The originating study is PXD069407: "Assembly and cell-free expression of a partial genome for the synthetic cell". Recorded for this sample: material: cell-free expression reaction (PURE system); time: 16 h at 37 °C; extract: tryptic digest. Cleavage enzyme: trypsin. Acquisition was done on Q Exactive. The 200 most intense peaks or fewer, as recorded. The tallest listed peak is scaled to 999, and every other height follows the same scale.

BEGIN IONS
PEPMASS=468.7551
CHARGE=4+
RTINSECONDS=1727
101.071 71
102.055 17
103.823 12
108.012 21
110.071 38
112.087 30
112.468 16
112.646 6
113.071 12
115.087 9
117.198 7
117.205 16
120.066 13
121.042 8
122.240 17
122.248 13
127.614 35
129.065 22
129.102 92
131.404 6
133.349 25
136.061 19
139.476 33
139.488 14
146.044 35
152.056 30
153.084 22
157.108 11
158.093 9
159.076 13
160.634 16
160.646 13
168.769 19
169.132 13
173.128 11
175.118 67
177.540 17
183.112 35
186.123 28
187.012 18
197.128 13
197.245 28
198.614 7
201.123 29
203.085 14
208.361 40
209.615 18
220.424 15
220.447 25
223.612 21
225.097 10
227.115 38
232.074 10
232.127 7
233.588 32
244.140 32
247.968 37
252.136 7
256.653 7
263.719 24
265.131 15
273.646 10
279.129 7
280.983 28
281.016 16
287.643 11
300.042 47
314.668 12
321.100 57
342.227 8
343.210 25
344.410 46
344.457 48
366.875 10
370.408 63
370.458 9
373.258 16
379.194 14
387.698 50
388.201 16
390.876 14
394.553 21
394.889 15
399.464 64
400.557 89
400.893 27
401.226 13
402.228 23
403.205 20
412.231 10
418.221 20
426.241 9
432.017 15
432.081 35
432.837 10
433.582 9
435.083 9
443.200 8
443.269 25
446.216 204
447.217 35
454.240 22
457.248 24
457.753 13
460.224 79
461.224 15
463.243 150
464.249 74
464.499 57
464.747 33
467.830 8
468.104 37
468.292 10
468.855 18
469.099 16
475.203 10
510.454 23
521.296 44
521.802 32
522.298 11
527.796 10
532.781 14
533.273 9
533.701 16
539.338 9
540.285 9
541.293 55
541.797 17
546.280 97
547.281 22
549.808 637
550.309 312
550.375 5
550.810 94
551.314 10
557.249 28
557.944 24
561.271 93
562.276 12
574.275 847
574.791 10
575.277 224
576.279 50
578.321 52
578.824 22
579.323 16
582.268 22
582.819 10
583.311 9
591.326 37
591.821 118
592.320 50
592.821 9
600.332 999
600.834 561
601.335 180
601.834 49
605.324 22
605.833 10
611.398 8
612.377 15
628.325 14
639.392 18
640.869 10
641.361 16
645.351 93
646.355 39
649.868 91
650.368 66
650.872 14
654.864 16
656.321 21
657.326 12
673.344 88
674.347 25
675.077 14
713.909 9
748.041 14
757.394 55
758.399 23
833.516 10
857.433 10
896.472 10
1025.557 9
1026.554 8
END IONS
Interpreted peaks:
Q immonium	101.07
R-NH3 immonium	112.09
y1-H2O	157.11
y1-NH3	158.09
TG internal	159.08
PV-CO internal	169.13
VT-CO internal	173.13
y1	175.12
VT-H2O internal	183.11
GK internal	186.12
PV internal	197.13
VT internal	201.12
VC internal	203.09
b4(2+)	223.61
b2-NH3	227.12
CQ internal	232.07
b2	244.14
b5-NH3(2+)	279.13
b5(2+)	287.64
b3	343.21
y10(3+)	366.88
b7(2+)	387.70
b7(2+) 13C	388.20
y11(3+)	400.56
y11(3+) 13C	400.89
y11(3+) 13C2	401.23
y3	403.21
a4	418.22
y12(3+)	433.58
y4-NH3	443.20
TGKR internal	443.27
b4	446.22
b4 13C	447.22
y8(2+)	457.25
y8(2+) 13C	457.75
y4	460.22
y4 13C	461.22
precursor-NH3(4+)	464.50
precursor-NH3(4+) 13C	464.75
y9(2+)	521.30
y9(2+) 13C	521.80
y10-NH3(2+)	541.29
y10-NH3(2+) 13C	541.80
a5	546.28
a5 13C	547.28
y10(2+)	549.81
y10(2+) 13C	550.31
y10(2+) 13C2	550.81
y10(2+) 13C3	551.31
b5-NH3	557.25
y5	561.27
y5 13C	562.28
b5	574.28
b5 13C	575.28
b5 13C2	576.28
y11-H2O(2+)	591.33
y11-NH3(2+)	591.82
y11-NH3(2+) 13C	592.32
y11-NH3(2+) 13C2	592.82
y11(2+)	600.33
y11(2+) 13C	600.83
y11(2+) 13C2	601.34
y11(2+) 13C3	601.83
a6	645.35
a6 13C	646.36
y12(2+)	649.87
y12(2+) 13C	650.37
y12(2+) 13C2	650.87
b6-NH3	656.32
b6-NH3 13C	657.33
b6	673.34
b6 13C	674.35
y7	757.39
y7 13C	758.40
y8-NH3	896.47
Peptide: SRVCQVTGKRPVTGNNR
Posterior probability: 99%
PTMs: none; Molecular formula: C75H134N30O24S; Precursor error: +0.3 ppm; Explained intensity: 73%; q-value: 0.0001; Protein match: Large ribosomal subunit protein bL28 (rpmB, P0A7M4); Position in protein: 2-18